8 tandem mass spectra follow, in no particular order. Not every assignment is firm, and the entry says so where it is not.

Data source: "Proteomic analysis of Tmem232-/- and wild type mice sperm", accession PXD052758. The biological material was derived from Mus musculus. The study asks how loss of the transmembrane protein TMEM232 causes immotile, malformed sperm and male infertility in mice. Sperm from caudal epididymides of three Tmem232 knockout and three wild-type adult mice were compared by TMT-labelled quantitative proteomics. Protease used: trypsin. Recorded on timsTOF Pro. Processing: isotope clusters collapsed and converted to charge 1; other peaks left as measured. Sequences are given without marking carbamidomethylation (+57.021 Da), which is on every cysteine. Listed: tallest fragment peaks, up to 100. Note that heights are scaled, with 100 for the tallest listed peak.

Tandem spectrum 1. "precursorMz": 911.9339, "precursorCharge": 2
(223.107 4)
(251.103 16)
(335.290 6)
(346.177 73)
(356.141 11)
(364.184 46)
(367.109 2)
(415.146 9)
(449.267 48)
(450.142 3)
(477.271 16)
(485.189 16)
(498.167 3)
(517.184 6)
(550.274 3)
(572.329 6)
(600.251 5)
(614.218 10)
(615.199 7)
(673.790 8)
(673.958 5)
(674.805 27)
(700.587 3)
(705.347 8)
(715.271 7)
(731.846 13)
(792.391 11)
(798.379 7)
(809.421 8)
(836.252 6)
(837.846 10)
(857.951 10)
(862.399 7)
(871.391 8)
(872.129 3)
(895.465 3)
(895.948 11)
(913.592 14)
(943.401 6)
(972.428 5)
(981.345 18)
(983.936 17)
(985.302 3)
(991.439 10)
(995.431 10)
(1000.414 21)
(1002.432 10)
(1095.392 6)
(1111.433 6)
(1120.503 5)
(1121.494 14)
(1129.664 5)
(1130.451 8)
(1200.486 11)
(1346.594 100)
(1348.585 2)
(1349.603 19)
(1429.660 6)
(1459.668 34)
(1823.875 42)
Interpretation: YSLIPEEEEEKEEAK
Match probability: 90%
Formula: C79H123N17O32; Calculated mass: 1821.8520 Da; Matched intensity: 40%; Species: Mus musculus; Precursor neutral mass: 1821.853 Da; Stretches of unproven order: Y1-S2, P5-E6, E9-K15
Identified fragments: [(223.107, "a2"), (251.103, "b2"), (346.177, "b3-H2O"), (356.141, "internal PEE"), (364.184, "b3"), (477.271, "b4"), (673.790, "y11^2"), (862.399, "y7"), (991.439, "y8"), (1120.503, "y9"), (1346.594, "y11"), (1459.668, "y12")]

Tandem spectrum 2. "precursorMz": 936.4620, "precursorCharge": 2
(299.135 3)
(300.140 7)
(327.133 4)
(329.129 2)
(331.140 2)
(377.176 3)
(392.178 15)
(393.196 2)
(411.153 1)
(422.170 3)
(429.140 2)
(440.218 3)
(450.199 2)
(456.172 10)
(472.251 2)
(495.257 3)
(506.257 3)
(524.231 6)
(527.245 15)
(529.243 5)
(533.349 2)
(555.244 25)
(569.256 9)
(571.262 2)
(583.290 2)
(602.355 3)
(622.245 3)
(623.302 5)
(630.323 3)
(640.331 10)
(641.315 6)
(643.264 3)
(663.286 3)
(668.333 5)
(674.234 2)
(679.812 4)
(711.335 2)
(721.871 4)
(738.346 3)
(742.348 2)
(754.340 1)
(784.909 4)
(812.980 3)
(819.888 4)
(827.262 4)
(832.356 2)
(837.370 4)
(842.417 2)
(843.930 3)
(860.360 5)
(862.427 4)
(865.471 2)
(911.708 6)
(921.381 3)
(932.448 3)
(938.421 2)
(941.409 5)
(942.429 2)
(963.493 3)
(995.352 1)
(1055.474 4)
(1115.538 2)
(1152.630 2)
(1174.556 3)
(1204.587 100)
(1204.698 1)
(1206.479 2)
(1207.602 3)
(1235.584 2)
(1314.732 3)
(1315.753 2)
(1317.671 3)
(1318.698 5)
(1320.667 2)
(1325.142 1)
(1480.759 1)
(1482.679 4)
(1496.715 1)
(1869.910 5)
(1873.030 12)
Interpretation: VEYYIPGSTTNPEVFR
Match probability: 90%
Formula: C86H126N20O27; Calculated mass: 1870.9101 Da; Matched intensity: 49%; Species: Mus musculus; Precursor neutral mass: 1870.909 Da; Stretches of unproven order: V1-Y3, P6-S8, T10-R16
Identified fragments: [(392.178, "b3"), (440.218, "internal YYI"), (456.172, "internal EYY"), (527.245, "a4"), (555.244, "b4"), (569.256, "internal EYYI"), (630.323, "y5-NH3"), (640.331, "a5"), (668.333, "b5"), (862.427, "y7"), (963.493, "y8"), (1204.587, "y11"), (1317.671, "y12"), (1480.759, "y13")]

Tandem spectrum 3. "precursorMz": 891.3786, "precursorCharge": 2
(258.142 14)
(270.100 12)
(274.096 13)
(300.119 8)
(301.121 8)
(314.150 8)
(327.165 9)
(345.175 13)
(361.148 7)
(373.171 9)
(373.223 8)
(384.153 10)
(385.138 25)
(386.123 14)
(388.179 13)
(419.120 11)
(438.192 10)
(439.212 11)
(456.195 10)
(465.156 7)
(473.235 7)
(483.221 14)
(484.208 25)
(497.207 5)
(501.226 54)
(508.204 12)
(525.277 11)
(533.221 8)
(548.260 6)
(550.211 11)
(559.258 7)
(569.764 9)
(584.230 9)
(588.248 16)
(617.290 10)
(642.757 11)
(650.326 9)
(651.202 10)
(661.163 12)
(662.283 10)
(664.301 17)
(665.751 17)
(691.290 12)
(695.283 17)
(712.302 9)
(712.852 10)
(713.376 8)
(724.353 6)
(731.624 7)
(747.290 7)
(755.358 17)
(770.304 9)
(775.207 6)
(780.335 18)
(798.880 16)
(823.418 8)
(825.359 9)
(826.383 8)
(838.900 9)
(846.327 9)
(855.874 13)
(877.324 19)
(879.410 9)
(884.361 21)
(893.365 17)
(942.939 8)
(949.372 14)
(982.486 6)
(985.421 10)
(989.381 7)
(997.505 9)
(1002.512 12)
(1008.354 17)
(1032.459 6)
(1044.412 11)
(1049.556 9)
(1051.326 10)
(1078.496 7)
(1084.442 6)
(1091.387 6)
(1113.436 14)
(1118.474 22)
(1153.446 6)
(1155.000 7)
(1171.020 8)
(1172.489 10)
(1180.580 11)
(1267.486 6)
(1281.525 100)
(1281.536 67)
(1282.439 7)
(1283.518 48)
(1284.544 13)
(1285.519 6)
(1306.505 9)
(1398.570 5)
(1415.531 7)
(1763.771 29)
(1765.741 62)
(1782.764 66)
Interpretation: QSADVPAGTMEECMQK
Match probability: 60%
Precursor neutral mass: 1780.743 Da
Identified fragments: [(258.142, "y2-NH3"), (384.153, "b4-H2O"), (385.138, "b4-NH3"), (473.235, "a5"), (483.221, "b5-H2O"), (484.208, "b5-NH3"), (501.226, "b5"), (584.230, "y10-NH3^2"), (695.283, "y5"), (1113.436, "y9"), (1281.525, "y11")]

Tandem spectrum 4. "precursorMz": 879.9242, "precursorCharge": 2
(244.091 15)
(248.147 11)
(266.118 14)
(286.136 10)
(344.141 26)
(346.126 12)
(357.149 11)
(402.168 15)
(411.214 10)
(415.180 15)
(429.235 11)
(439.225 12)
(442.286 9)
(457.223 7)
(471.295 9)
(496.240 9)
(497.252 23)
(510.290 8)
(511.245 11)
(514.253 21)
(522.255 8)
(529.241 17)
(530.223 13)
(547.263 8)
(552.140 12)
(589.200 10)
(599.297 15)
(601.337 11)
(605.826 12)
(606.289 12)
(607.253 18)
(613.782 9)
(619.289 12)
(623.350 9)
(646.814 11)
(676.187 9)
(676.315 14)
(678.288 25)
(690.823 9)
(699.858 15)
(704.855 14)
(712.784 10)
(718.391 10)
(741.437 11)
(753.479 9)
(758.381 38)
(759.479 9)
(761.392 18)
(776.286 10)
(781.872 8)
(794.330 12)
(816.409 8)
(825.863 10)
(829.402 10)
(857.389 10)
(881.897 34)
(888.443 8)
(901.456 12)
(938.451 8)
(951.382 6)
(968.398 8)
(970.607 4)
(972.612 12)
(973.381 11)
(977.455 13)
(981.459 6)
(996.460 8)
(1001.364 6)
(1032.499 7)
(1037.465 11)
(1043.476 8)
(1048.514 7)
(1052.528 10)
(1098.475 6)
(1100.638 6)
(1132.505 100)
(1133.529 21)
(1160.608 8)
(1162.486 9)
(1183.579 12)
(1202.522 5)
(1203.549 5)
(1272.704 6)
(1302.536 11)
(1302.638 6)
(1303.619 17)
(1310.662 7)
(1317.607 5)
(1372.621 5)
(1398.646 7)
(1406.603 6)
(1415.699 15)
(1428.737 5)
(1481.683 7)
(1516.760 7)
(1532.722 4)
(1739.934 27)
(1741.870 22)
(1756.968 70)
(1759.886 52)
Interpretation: EVDIGLPQTQESDEAK
Match probability: 90%
Formula: C73H119N19O31; Calculated mass: 1757.8319 Da; Matched intensity: 18%; Species: Mus musculus; Precursor neutral mass: 1757.834 Da; Stretches of unproven order: E1-D3, P7-Q10, E11-K16
Identified fragments: [(344.141, "b3"), (429.235, "a4"), (439.225, "b4-H2O"), (457.223, "b4"), (496.240, "b5-H2O"), (514.253, "b5"), (678.288, "y6"), (1132.505, "y10"), (1302.638, "y12"), (1398.646, "y13-NH3"), (1415.699, "y13")]

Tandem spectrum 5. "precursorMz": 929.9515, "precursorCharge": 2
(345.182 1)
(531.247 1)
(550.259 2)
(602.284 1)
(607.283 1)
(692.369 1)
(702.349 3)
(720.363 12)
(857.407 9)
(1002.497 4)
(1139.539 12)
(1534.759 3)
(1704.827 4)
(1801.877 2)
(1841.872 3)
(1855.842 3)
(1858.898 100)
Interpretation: LTFEATGPSHM[Oxidation]SFYVR
Match probability: 60%
Precursor neutral mass: 1857.888 Da
Identified fragments: [(702.349, "b7-H2O"), (720.363, "b7"), (1139.539, "y9")]

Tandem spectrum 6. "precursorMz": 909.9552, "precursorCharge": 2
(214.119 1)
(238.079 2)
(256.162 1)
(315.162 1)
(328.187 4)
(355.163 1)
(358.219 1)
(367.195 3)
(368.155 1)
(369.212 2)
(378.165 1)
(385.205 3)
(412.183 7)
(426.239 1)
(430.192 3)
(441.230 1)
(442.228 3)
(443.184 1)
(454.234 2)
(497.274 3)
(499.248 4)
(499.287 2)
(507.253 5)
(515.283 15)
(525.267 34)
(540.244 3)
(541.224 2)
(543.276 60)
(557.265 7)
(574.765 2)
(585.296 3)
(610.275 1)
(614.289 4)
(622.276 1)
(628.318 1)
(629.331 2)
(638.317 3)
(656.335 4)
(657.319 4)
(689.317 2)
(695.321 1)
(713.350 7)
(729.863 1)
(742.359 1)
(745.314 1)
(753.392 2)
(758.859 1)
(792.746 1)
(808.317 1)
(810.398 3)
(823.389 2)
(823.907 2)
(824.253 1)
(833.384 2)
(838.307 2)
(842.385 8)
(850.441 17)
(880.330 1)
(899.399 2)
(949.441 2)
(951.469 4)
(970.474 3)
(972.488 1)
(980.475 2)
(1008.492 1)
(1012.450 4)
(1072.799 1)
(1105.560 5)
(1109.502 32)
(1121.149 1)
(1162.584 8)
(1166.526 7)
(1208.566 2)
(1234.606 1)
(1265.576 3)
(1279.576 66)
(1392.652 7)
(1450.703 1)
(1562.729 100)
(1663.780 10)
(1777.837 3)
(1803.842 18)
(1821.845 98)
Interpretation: GEGVSQVGPGTPPAPESPR
Match probability: 90%
Formula: C77H123N23O28; Calculated mass: 1817.8908 Da; Matched intensity: 9%; Species: Mus musculus; Precursor neutral mass: 1817.896 Da; Stretches of unproven order: G1-S5, Q6-V7, P9-T11, P15-R19
Identified fragments: [(412.183, "b5-H2O"), (430.192, "b5"), (540.244, "b6-H2O"), (541.224, "b6-NH3"), (585.296, "y5"), (656.335, "y6"), (657.319, "b7"), (729.863, "y15-H2O^2"), (753.392, "y7"), (850.441, "y8"), (1105.560, "y11"), (1162.584, "y12"), (1234.606, "b14")]

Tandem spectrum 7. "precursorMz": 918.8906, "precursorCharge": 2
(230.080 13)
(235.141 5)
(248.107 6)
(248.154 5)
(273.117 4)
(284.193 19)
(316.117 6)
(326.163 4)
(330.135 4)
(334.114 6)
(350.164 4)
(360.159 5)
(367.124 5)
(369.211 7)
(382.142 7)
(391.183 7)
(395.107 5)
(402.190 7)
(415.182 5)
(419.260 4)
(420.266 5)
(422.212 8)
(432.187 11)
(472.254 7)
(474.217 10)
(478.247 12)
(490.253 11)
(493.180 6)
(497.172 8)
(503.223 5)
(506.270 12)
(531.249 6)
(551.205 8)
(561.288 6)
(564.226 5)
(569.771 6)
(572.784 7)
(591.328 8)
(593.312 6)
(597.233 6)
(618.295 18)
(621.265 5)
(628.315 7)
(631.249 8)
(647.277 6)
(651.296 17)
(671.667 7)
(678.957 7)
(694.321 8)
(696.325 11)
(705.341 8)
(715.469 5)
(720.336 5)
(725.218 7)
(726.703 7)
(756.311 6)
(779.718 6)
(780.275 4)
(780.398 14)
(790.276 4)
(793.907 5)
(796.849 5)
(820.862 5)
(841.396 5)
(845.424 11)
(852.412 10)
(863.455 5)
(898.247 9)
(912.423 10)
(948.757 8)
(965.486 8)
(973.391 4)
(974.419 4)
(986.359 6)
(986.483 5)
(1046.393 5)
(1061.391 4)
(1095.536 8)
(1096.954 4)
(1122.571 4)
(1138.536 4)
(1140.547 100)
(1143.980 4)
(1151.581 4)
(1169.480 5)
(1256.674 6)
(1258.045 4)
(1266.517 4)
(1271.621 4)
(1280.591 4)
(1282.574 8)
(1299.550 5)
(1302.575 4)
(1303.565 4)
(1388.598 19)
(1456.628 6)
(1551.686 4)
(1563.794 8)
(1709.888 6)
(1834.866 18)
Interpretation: YM[Oxidation]ADMDELFSQVDEK
Match probability: 90%
Formula: C78H117N17O30S2; Calculated mass: 1835.7594 Da; Matched intensity: 8%; Species: Mus musculus; Precursor neutral mass: 1835.767 Da; Stretches of unproven order: Y1-A3, M5-E7, S10-Q11, D13-K15
Identified fragments: [(382.142, "b3"), (391.183, "y3"), (490.253, "y4"), (497.172, "b4"), (705.341, "y6"), (725.218, "b6-H2O"), (852.412, "y7"), (965.486, "y8")]

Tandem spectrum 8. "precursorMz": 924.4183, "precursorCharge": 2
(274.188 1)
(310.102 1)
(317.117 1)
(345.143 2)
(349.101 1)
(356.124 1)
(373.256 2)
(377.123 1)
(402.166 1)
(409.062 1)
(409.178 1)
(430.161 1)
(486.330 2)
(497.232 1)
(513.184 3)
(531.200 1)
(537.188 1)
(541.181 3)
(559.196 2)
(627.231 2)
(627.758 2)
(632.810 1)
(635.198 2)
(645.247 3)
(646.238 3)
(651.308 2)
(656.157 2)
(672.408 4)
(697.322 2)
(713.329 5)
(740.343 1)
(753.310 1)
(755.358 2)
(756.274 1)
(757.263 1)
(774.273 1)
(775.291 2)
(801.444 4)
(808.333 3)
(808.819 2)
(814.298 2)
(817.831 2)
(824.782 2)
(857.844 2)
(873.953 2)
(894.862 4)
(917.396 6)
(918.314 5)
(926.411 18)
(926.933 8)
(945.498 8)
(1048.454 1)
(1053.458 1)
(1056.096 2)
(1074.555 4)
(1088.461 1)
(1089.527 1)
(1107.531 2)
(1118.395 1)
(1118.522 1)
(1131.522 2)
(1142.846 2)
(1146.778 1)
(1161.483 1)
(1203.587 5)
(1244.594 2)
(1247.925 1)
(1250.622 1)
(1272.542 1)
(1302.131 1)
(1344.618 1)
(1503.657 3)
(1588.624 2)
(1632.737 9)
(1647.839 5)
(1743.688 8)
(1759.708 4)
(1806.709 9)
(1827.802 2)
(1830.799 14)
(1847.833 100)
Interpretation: SQEGENEEGSEGELVVR
Match probability: 99%
Formula: C73H118N22O34; Calculated mass: 1846.8181 Da; Matched intensity: 46%; Species: Mus musculus; Precursor neutral mass: 1846.822 Da; Stretches of unproven order: S1-Q2, G9-S10, G12-L14, V16-R17
Identified fragments: [(274.188, "y2"), (345.143, "b3"), (373.256, "y3"), (402.166, "b4"), (531.200, "b5"), (627.231, "b6-H2O"), (645.247, "b6"), (672.408, "y6"), (756.274, "b7-H2O"), (757.263, "b7-NH3"), (801.444, "y7"), (945.498, "y9"), (1074.555, "y10"), (1203.587, "y11"), (1632.737, "y15"), (1847.833, "parent")]